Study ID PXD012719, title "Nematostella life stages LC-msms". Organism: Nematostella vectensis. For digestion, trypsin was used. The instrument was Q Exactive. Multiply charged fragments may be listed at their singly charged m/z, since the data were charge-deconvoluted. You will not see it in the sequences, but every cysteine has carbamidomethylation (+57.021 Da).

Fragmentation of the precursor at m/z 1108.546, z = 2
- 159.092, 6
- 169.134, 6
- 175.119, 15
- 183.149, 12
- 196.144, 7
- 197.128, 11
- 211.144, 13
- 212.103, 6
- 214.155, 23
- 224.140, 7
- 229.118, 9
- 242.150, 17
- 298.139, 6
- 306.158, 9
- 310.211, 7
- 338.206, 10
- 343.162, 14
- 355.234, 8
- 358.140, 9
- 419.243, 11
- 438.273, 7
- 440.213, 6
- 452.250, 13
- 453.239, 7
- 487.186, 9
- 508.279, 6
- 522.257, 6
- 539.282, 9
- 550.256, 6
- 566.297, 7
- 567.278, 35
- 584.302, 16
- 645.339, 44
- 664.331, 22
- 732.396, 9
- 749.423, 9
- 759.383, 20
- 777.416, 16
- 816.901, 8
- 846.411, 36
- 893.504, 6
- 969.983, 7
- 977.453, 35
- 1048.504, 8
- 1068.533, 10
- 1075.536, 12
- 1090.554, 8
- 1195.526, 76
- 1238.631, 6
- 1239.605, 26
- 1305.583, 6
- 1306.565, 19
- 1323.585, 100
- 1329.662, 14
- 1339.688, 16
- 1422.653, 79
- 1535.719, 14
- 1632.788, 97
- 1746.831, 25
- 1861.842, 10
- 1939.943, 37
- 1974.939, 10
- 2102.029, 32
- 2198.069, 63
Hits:
1. QILDNPIVQSMMSNPELMR | 99%
Modified residues: none | Elemental formula: C93H158N26O30S3 | Calculated monoisotopic mass: 2215.0799 Da | Share of listed intensity explained: 70% | Bonds covered: 14 of 18 | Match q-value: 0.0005 | Protein: Ubiquitin-like domain-containing protein (NEMVEDRAFT_v1g132153, A7SUC7) | Protein positions: 161-179 | Taxon: Nematostella vectensis | Neutral mass: 2215.077 Da | Order taken from the database: Q1-I2, P6-I7, S10-M11, P15-E16
Marked peaks: y_1+ at 175.119 | internal-PI-CO at 183.149 | internal-PI at 211.144 | internal-NP at 212.103 | a_2+ at 214.155 | b_2-H2O+ at 224.140 | internal-LD at 229.118 | b_2+ at 242.150 | y_2+ at 306.158 | internal-PIV at 310.211 | b_3-NH3+ at 338.206 | internal-LDN at 343.162 | b_3+ at 355.234 | y_3+ at 419.243 | internal-PIVQ at 438.273 | internal-LDNP at 440.213 | b_4-H2O+ at 452.250 | b_4-NH3+ at 453.239 | b_5-H2O+ at 566.297 | b_5-NH3+ at 567.278 | b_5+ at 584.302 | y_5+ at 645.339 | b_6-NH3+ at 664.331 | y_6+ at 759.383 | b_7-NH3+ at 777.416 | y_14++ at 816.901 | y_7+ at 846.411 | b_8+ at 893.504 | y_8+ at 977.453 | y_10+ at 1195.526 | y_11-H2O+ at 1305.583 | y_11-NH3+ at 1306.565 | y_11+ at 1323.585 | y_12+ at 1422.653 | y_14+ at 1632.788 | y_15+ at 1746.831 | y_17+ at 1974.939